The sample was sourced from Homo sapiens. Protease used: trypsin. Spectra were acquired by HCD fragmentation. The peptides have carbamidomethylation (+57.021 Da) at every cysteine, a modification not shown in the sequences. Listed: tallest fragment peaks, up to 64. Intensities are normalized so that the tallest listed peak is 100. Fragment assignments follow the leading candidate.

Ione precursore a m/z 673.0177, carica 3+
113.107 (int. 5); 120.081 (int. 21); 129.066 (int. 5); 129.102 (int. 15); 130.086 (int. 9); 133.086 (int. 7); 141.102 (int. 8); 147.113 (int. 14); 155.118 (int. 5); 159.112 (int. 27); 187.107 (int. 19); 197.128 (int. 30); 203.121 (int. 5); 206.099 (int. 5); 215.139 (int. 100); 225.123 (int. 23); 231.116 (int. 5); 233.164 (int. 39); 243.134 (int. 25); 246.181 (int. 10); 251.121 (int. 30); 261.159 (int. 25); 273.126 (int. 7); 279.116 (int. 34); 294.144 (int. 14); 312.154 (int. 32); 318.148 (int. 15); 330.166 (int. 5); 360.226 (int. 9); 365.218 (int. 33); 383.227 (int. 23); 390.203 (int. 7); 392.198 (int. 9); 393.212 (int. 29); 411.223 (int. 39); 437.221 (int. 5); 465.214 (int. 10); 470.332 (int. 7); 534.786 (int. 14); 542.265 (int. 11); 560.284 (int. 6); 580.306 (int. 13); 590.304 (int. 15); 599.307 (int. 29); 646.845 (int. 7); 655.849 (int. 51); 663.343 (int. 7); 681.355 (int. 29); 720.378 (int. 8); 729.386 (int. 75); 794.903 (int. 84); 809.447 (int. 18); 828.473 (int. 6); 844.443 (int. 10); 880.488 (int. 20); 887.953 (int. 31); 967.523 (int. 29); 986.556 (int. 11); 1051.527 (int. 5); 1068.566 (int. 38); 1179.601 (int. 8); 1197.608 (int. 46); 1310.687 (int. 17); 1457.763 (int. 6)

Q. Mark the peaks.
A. y1 +K = 147.11 | y2 +V = 246.18 | y3 +N = 360.23 | y5 +GY = 580.31 | y6 +T = 681.36 | y7 +K = 809.45 | y8 +A = 880.49 | y9 +S = 967.52 | y10 +T = 1068.57 | y10++ = 534.79 | y11 +E = 1197.61 | y11++ = 599.31 | y12 +I = 1310.69 | y12++ = 655.85 | y13 +F = 1457.76 | y13++ = 729.39 | y14++ +M = 794.90 | y15++ +V = 844.44 | y16++ +S = 887.95 | b2 +EL = 243.13 | b3 +S = 330.17 | y1-H2O = 129.10 | y1-NH3 = 130.09 | y6-H2O = 663.34 | y11-H2O = 1179.60 | y11-H2O++ = 590.30 | y12-H2O++ = 646.85 | y13-H2O++ = 720.38 | b2-H2O = 225.12 | b3-H2O = 312.15 | b4-H2O = 411.22 | b5-H2O = 542.27 | a2 = 215.14 | internal-SV-CO = 159.11 | internal-SV = 187.11 | internal-VM-CO = 203.12 | internal-VM = 231.12 | internal-FI-CO = 233.16 | internal-MF-CO = 251.12 | internal-FI = 261.16 | internal-MF = 279.12 | internal-SVM = 318.15 | internal-FIE = 390.20 | internal-MFI = 392.20 | internal-SVMF = 465.21 | imm. F = 120.08

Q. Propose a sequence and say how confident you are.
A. ELSVMFIETSAKTGYNVK
Est. probability: 0.90